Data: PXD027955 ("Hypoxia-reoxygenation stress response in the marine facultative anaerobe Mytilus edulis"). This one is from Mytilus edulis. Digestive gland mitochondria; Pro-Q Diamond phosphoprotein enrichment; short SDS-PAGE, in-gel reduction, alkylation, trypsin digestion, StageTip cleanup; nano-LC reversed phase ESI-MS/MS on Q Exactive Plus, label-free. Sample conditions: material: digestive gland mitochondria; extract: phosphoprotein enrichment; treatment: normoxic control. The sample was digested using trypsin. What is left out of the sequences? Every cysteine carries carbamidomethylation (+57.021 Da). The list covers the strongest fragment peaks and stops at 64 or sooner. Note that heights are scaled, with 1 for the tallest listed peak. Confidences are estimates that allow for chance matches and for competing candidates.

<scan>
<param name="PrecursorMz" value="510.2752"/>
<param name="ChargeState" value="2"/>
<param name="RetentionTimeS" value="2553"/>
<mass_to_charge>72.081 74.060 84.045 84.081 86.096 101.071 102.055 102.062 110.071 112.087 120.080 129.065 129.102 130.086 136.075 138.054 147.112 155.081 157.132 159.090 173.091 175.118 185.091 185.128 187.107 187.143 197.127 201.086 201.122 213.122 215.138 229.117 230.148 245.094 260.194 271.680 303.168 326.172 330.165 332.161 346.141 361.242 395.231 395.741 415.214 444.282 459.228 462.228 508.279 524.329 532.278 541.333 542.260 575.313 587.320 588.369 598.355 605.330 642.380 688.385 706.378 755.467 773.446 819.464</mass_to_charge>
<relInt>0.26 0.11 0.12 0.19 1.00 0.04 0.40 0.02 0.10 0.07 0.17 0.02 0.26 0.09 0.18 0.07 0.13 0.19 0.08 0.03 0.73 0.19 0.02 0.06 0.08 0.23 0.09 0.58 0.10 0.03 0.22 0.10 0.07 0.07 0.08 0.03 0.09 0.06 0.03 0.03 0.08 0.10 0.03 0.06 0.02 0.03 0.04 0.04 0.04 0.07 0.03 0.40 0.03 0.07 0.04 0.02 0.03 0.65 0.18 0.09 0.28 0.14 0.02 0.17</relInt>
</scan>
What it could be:
- AEITPM(+15.99)TLK [0.99]
Mods: oxidation on M6; Chemical formula: C44H78N10O15S; Backbone bonds with an ion: 7 of 8; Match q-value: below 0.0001; Order taken from the database: A1-E2
Assigned peaks: 74.060 [T immonium], 84.045 [E-18 immonium], 84.081 [K-17 immonium], 86.096 [L/I immonium], 102.055 [E immonium], 129.102 [y1-18], 130.086 [y1-17], 147.112 [y1], 173.091 [a2], 187.143 [IT-28 internal], 197.127 [IT-18 internal], 201.086 [b2], 215.138 [IT internal], 245.094 [PM(+15.99) internal], 260.194 [y2], 303.168 [y5(2+)], 346.141 [TPM(+15.99) internal], 361.242 [y3], 415.214 [b4], 444.282 [y4-64], 459.228 [ITPM(+15.99) internal], 508.279 [y4], 541.333 [y5-64], 587.320 [y5-18], 605.330 [y5], 642.380 [y6-64], 706.378 [y6], 755.467 [y7-64], 819.464 [y7]